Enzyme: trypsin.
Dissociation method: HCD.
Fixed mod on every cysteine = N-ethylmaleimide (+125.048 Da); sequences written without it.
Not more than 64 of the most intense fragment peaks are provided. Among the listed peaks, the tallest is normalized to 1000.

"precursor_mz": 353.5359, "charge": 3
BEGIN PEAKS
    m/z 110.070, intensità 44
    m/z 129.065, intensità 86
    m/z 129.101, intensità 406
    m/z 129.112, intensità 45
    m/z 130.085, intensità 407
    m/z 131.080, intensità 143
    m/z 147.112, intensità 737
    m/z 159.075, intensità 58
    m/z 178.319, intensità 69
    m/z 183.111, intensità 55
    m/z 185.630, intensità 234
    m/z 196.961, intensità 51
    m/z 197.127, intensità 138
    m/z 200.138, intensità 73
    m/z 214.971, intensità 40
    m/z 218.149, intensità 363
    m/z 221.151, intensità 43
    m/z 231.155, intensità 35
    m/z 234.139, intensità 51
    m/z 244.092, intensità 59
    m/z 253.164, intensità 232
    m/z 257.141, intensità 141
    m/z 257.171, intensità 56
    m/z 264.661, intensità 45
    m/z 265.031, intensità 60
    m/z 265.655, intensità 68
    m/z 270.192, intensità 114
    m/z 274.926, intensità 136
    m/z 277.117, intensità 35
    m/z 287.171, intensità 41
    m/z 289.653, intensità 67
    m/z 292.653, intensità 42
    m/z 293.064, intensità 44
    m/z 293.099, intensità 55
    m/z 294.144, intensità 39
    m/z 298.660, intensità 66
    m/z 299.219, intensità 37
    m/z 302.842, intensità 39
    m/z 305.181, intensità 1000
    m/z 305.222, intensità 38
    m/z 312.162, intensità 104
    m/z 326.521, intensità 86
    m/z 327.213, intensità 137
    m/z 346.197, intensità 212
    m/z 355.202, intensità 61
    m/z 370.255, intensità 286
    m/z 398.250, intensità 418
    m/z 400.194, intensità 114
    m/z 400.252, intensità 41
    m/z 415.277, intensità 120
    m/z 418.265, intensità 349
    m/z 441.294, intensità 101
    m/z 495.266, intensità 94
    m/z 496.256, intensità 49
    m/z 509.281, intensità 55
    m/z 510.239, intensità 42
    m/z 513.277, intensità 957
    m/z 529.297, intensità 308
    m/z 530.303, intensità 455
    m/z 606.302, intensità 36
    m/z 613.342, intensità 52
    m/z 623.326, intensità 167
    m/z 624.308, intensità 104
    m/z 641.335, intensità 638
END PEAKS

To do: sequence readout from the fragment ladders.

For the precursor at m/z 353.5359 in charge state 3+, the neutral mass is 1057.586 Da.

y series (read from the C-terminus; start 19.018, water plus a proton):
y1 147.112: +128.094 = K
y2 218.149: +71.037 = A
y3 305.181: +87.032 = S
y4 418.265: +113.084 = L/I
Last y ion to MH+: 640.33 = an unassigned stretch

From the N-terminus, the b series, with one proton (1.007) as its origin:
b2 270.192: +269.185 = a gap, perhaps L/I + R
b3 327.213: +57.021 = G
b4 398.250: +71.037 = A
b5 513.277: +115.027 = D
b6 641.335: +128.058 = Q

That gives (269.185 Da)GADQLSAK; these steps do not settle the rest. Leu and Ile weigh the same, so both are written L.

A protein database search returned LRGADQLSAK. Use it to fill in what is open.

269.185 = LR (calculated 269.185)
Whole peptide: calculated 1057.588 Da, measured 1057.586.

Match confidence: almost certain, 99%
Fragment annotation: internal GA (129.065); y1-H2O (129.101); imm R (129.112); y1-NH3 (130.085); internal SA-CO (131.080); y1 (147.112); internal SA (159.075); y2-H2O (200.138); y2 (218.149); internal DQ (244.092); b2-NH3 (253.164); b5(2+) (257.141); y5-H2O(2+) (264.661); b2 (270.192); y3-H2O (287.171); a3 (299.219); y3 (305.181); b6-H2O(2+) (312.162); b3 (327.213); a4 (370.255); b4 (398.250); internal RGAD (400.194); y4-H2O (400.252); y4 (418.265); b5-H2O (495.266); b5 (513.277); y5-NH3 (529.297); a6 (613.342); b6-H2O (623.326); b6-NH3 (624.308); b6 (641.335)